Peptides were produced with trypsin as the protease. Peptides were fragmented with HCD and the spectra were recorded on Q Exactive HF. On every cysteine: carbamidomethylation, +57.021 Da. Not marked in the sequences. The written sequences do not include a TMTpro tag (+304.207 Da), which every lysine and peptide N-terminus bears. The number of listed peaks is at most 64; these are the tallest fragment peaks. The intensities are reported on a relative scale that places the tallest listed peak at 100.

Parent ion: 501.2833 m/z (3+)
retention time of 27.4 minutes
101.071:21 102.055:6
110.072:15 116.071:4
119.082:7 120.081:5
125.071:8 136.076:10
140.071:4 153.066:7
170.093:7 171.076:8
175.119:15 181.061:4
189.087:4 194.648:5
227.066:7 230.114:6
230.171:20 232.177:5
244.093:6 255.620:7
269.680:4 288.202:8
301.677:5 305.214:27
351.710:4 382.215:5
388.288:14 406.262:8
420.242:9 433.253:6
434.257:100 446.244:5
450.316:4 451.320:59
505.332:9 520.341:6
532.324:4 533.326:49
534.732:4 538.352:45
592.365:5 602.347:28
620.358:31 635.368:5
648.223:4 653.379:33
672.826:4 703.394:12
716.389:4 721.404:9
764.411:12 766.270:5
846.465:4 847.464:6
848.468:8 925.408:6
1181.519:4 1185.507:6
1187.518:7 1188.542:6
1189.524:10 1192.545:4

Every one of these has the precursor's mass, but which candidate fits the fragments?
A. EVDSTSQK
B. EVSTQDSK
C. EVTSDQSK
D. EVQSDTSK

Answer: B

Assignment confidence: secure, 99%
Fragment matches: [(101.071, "Imm-Q"), (102.055, "Imm-E"), (171.076, "ST-H2O internal"), (189.087, "ST internal"), (230.114, "TQ internal"), (244.093, "QD internal"), (269.680, "y2++"), (305.214, "tag ion"), (382.215, "y4-H2O++"), (406.262, "a1"), (434.257, "b1"), (451.320, "y1"), (505.332, "a2"), (520.341, "y2-H2O"), (533.326, "b2"), (538.352, "y2"), (592.365, "a3"), (602.347, "b3-H2O"), (620.358, "b3"), (635.368, "y3-H2O"), (653.379, "y3"), (703.394, "b4-H2O"), (721.404, "b4"), (764.411, "y4-NH3")]